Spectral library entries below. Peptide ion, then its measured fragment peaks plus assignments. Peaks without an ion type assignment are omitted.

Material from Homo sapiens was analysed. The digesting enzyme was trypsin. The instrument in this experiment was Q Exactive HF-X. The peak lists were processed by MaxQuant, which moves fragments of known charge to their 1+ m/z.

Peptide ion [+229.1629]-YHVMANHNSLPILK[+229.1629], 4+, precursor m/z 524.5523
110.072 : 9971 <immonium H>
183.150 : 3208 <internal LP-CO>
211.145 : 993 <internal LP>
230.171 : 8174 <intact tag>
252.110 : 812 <internal NH>
376.277 : 8789 <y1>
393.234 : 1899 <b1>
489.361 : 10000 <y2>
502.299 : 3210 <a2>
530.294 : 8418 <b2>
602.446 : 2279 <y3>
629.362 : 3164 <b3>
699.498 : 4644 <y4>
760.403 : 1849 <b4>
831.441 : 2357 <b5>
945.484 : 5049 <b6>
1054.547 : 3774 <a7>
1082.543 : 3757 <b7>
1168.593 : 1109 <a8>
1196.586 : 5806 <b8>
1265.607 : 5220 <b9-H2O>
1283.618 : 4341 <b9>
Posterior probability: 99%

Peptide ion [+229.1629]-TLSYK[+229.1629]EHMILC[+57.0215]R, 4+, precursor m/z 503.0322
102.055 : 838 <immonium E>
104.053 : 848 <immonium M>
110.072 : 8398 <immonium H>
133.043 : 434 <immonium C(cam)>
136.076 : 2571 <immonium Y>
158.093 : 503 <y1-NH3>
175.119 : 2125 <y1>
230.171 : 6089 <intact tag>
274.121 : 462 <internal LC[+57.0215]>
318.124 : 1709 <y2-NH3>
331.219 : 1138 <b1>
335.150 : 704 <y2>
431.208 : 605 <y3-NH3>
444.303 : 1070 <b2>
448.235 : 2544 <y3>
487.310 : 435 <internal K[+229.1629]E>
513.324 : 662 <b3-H2O>
531.336 : 2231 <b3>
561.319 : 4075 <y4>
692.360 : 3521 <y5>
829.419 : 662 <y6>
1023.663 : 1643 <a5>
1051.658 : 5361 <b5>
1152.706 : 5068 <a6>
1180.701 : 10000 <b6>
1289.765 : 2416 <a7>
1317.761 : 2598 <b7>
Posterior probability: 99%

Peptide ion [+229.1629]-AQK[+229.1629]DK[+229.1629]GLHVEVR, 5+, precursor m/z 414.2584
110.072 : 8027 <immonium H>
158.093 : 887 <y1-NH3>
175.119 : 2206 <y1>
201.124 : 569 <internal VE-CO>
229.119 : 515 <internal VE>
230.171 : 4385 <intact tag>
257.162 : 553 <y2-NH3>
273.213 : 286 <a1>
274.188 : 3740 <y2>
301.208 : 596 <b1>
385.220 : 605 <y3-H2O>
403.231 : 3142 <y3>
502.300 : 3005 <y4>
639.359 : 1746 <y5>
786.526 : 336 <b3>
901.552 : 1831 <b4>
1166.721 : 446 <y8>
1258.812 : 683 <b5>
1287.839 : 1151 <a6>
1315.833 : 5293 <b6>
1400.922 : 10000 <a7>
1428.917 : 5518 <b7>
1537.982 : 3130 <a8>
1565.977 : 2013 <b8>
Posterior probability: 99%